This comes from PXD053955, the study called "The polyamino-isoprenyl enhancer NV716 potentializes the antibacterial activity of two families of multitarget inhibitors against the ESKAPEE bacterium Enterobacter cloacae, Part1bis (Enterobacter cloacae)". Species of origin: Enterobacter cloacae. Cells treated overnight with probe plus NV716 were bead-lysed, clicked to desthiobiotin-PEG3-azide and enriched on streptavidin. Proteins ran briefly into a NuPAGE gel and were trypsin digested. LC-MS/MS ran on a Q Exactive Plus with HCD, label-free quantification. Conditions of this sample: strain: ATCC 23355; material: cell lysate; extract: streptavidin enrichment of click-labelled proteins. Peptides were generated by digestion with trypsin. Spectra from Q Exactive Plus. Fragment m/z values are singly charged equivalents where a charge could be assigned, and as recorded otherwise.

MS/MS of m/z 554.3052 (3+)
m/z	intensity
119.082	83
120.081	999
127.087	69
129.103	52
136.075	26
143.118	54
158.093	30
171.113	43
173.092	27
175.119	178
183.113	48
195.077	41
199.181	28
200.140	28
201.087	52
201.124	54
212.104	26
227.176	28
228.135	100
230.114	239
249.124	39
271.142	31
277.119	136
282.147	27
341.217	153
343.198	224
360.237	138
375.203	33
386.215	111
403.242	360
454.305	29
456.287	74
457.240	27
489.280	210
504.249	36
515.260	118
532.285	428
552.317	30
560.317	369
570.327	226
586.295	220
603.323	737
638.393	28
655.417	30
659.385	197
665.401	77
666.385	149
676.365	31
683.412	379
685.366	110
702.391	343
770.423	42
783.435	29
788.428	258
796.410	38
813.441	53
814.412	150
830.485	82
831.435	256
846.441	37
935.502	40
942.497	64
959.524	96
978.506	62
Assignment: NIILSDAGHGLIYFK
Estimated confidence: highly likely
Other candidates: none close
Mods: none
Molecular formula: C78H121N19O21
Precursor error: -2.8 ppm
Cleavages seen: 6 of 14
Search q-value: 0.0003
Protein match: 4-hydroxyphenylacetate 3-monooxygenase reductase component (hpaC, A0A330G5B5)
Location: 142-156
Order taken from the database: N1-I2, S5-G10, Y13-K15
Fragment matches: 457.240 -> y(3), 570.327 -> y(4), 683.412 -> y(5), 228.135 -> b(2), 341.217 -> b(3), 454.305 -> b(4), 978.506 -> b(10), 129.103 -> y(1)-18, 552.317 -> y(4)-18, 666.385 -> y(5)-17, 200.140 -> a(2), 120.081 -> imm F, 136.075 -> imm Y